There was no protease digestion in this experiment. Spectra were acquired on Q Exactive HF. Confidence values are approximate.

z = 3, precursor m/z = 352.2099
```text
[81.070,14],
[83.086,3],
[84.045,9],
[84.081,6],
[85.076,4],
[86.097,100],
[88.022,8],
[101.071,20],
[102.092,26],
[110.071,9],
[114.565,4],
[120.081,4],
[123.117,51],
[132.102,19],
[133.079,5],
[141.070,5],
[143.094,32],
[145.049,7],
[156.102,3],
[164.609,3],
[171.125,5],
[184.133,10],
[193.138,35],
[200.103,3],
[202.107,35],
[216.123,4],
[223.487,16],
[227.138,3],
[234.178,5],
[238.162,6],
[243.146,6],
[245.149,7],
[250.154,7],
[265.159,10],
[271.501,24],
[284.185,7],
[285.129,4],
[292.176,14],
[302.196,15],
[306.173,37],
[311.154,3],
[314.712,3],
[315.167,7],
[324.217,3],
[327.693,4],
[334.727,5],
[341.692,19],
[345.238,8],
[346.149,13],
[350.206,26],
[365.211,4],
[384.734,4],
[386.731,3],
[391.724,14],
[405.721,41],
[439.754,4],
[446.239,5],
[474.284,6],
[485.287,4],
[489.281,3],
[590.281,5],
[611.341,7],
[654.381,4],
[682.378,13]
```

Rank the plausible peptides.
RLFGHAQLI (95%)

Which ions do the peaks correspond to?
imm Q-17 84.045 | imm L/I 86.097 | imm Q 101.071 | imm H 110.071 | imm F 120.081 | y1 132.102 | b5(2+) 306.173 | b6(2+) 341.692 | b7(2+) 405.721 | b4 474.284 | b5 611.341 | a6 654.381 | b6 682.378

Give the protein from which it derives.
Transmembrane protein 9B (TMEM9B, Q9NQ34), residues 132 to 140.

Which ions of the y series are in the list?
y1.

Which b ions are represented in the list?
b4, b5, b6 and b7.